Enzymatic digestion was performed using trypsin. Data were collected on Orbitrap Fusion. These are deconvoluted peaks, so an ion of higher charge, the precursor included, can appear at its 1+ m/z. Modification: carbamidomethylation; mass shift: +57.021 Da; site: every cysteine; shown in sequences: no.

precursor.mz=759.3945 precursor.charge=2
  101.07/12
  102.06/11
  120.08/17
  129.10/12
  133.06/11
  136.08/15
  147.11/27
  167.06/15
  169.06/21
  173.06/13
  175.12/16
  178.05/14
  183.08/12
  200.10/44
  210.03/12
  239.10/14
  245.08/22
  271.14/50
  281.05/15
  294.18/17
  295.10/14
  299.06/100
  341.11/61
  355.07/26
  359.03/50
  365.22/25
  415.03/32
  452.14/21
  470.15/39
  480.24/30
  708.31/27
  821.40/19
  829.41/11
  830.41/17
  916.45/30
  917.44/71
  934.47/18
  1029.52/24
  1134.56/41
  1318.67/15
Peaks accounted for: 175.12: y1 | 708.31: y6 | 821.40: y7 | 934.47: y8 | 1134.56: y10 | 1318.67: y12 | 200.10: b2 | 271.14: b3 | 917.44: y8-NH3 | 183.08: b2-NH3 | 101.07: Imm-Q | 102.06: Imm-E
Ranking:
#1 AQALAELLSDTTER [secure]
Elemental formula: C63H108N18O25
Theoretical neutral mass: 1516.7733 Da
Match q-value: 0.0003